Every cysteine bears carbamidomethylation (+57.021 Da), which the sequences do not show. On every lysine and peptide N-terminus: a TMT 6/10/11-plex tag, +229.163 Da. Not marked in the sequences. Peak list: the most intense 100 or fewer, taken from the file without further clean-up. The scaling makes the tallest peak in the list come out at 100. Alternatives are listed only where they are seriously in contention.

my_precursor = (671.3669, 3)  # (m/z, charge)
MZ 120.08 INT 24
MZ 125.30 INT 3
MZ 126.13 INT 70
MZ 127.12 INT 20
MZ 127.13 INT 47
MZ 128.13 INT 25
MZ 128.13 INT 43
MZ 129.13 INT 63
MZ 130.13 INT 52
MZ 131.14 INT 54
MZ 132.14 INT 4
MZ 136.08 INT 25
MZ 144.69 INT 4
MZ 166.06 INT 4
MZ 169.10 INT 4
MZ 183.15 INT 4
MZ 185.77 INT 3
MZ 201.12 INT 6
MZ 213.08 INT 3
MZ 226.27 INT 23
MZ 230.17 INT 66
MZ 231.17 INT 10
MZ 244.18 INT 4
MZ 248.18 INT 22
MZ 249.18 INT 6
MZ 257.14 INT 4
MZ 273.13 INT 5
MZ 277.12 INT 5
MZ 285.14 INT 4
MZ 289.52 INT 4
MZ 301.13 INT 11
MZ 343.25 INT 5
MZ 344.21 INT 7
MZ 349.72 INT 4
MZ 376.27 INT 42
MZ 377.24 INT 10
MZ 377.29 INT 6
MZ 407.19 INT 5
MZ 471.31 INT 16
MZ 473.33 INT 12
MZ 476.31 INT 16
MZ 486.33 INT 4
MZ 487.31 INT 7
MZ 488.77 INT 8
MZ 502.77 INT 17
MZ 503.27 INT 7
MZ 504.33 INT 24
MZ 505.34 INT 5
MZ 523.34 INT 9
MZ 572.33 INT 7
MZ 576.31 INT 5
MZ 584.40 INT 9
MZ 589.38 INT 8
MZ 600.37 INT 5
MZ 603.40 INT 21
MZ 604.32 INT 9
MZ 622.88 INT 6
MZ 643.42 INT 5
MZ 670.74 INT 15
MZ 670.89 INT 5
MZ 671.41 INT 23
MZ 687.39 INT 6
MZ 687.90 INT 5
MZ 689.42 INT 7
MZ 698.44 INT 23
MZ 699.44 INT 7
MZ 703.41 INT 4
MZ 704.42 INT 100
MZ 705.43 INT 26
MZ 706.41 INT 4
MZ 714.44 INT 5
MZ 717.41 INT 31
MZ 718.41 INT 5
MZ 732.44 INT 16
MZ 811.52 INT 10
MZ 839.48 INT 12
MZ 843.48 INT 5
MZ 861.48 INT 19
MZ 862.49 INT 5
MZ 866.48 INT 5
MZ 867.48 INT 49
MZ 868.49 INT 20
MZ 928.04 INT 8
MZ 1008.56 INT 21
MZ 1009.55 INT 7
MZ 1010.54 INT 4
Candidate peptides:
#1 FVLDYHFEEVQK (prob. 99%)
Modifications: only the fixed ones
Error: -1.6 ppm
Share of listed intensity explained: 70%
Cleavages seen: 11 of 11
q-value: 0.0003
From protein: Copine-2 (CPNE2, Q96FN4)
Protein positions: 79-90
Species: Homo sapiens
Precursor neutral mass: 2011.079 Da
Ion assignments:
120.08,imm. F
126.13,reporter
127.12,reporter
127.13,reporter
128.13,reporter
128.13,reporter
129.13,reporter
130.13,reporter
131.14,reporter
132.14,reporter+i
136.08,imm. Y
230.17,cleaved tag
231.17,cleaved tag+i
257.14,HF-CO internal
273.13,YH-CO internal
277.12,FE internal
285.14,HF internal
301.13,YH internal
376.27,y1
377.24,b1
476.31,b2
487.31,y2-NH3
502.77,b6^2
503.27,b6^2+i
504.33,y2
505.34,y2+i
576.31,b7^2
589.38,b3
603.40,y3
704.42,b4
714.44,y4-H2O
732.44,y4
843.48,y5-H2O
861.48,y5
862.49,y5+i
867.48,b5
868.49,b5+i
1008.56,y6
1009.55,y6+i

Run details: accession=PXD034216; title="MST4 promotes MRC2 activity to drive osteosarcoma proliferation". The sample was obtained from Homo sapiens. Conditions of this sample: strain: SaOS-2; material: osteosarcoma cells; tmt mix: MST4 overexpression and empty vector control, three replicates each. The proteins were cleaved with trypsin. Run on Orbitrap Fusion, fragmented with HCD.